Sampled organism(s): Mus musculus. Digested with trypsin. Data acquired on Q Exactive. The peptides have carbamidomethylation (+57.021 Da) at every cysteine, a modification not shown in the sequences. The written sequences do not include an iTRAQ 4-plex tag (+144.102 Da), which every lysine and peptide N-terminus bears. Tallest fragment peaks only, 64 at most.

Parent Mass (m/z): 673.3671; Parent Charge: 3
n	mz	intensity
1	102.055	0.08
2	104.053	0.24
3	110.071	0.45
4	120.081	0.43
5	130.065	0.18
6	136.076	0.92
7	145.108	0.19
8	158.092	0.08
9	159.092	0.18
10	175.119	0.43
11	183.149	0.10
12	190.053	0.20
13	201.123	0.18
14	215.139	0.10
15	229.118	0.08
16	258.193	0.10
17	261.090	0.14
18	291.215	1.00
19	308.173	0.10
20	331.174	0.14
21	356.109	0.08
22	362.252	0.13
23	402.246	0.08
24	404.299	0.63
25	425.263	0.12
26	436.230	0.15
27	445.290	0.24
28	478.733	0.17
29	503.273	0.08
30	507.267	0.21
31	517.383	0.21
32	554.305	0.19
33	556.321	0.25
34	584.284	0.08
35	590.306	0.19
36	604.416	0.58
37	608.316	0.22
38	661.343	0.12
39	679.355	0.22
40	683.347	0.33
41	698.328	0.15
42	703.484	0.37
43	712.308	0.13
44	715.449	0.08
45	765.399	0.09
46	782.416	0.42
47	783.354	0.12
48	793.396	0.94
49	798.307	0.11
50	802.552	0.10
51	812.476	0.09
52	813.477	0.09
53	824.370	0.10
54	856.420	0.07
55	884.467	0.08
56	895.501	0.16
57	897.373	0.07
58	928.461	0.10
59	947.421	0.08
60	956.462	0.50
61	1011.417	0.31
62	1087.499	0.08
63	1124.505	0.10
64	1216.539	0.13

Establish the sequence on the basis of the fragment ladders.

The precursor at m/z 673.3671, charge 3+, has a neutral mass of 2017.079 Da.

y ions in order from the C-terminus, measured from water plus a proton (19.018):
y1 291.215: +272.197 = K(+144.10)
y2 404.299: +113.084 = L/I
y3 517.383: +113.084 = L/I
y4 604.416: +87.033 = S
y5 703.484: +99.068 = V
y6 802.552: +99.068 = V
Gap between the last y ion and the whole peptide (MH+): 1215.53 = a gap, not read here

b ladder, read from the N-terminal end, beginning with a proton (1.007):
b1 308.173: +307.166 = Y with the terminal +144.10
b(n) 436.230: +128.057 = a gap, perhaps Q, or A + G
b(n) 507.267: +71.037 = A
b(n) 608.316: +101.049 = T
b(n) 679.355: +71.039 = A
b(n) 793.396: +114.041 = N
b(n) 956.462: +163.066 = Y
b(n) 1087.499: +131.037 = M
b(n) 1216.539: +129.040 = E

From these steps alone: Y{128.057}ATANYMEVVSLLK. Any L could be I.

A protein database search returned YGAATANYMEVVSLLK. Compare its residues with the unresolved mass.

GA weighs 128.059, for the gap of 128.057.
Calculated mass 2017.080 Da; observed 2017.079 Da.

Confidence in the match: almost certain, 99%
Identified fragments: 291.215 -> y1, 404.299 -> y2, 517.383 -> y3, 604.416 -> y4, 703.484 -> y5, 802.552 -> y6, 308.173 -> b1, 436.230 -> b3, 507.267 -> b4, 608.316 -> b5, 679.355 -> b6, 793.396 -> b7, 956.462 -> b8, 1087.499 -> b9, 1216.539 -> b10, 590.306 -> b5-H2O, 661.343 -> b6-H2O, 765.399 -> a7, 928.461 -> a8, 201.123 -> internal SL, 229.118 -> internal EV, 261.090 -> internal ME, 102.055 -> imm(E), 104.053 -> imm(M), 136.076 -> imm(Y), 145.108 -> intact tag